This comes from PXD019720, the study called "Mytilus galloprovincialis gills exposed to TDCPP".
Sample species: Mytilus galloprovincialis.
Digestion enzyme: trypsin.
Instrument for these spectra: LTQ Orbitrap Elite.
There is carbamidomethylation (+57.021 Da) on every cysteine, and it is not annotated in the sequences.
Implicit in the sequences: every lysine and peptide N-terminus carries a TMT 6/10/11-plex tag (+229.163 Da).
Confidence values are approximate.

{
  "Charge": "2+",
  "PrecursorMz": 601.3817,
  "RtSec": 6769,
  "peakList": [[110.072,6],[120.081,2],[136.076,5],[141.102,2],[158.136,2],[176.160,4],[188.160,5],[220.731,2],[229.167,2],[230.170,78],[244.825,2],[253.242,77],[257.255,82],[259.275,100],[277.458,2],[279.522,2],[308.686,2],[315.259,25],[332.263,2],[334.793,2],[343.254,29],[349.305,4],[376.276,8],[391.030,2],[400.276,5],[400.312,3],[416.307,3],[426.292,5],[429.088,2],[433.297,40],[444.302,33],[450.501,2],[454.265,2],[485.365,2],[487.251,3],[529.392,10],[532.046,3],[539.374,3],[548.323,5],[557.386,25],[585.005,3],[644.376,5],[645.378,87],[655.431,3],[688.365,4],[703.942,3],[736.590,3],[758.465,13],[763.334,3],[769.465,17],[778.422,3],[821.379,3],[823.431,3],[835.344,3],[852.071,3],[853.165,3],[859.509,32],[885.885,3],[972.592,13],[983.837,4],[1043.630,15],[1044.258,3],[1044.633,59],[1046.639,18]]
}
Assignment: ITLPDGK [99%]
Modifications: only the fixed ones | Formula: C49[13C]8H98N10[15N]2O15 | Theoretical neutral mass: 1200.7484 Da | Error: +0.4 ppm | Explained intensity: 46% | Bonds covered: 6 of 6 | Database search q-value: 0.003 | Order not shown by the fragments: none
Labelled peaks:
m/z 230.170: whole tag
m/z 315.259: a1
m/z 343.254: b1
m/z 376.276: y1
m/z 416.307: a2
m/z 426.292: b2-H2O
m/z 433.297: y2
m/z 444.302: b2
m/z 529.392: a3
m/z 539.374: b3-H2O
m/z 548.323: y3
m/z 557.386: b3
m/z 645.378: y4
m/z 758.465: y5
m/z 769.465: b5
m/z 859.509: y6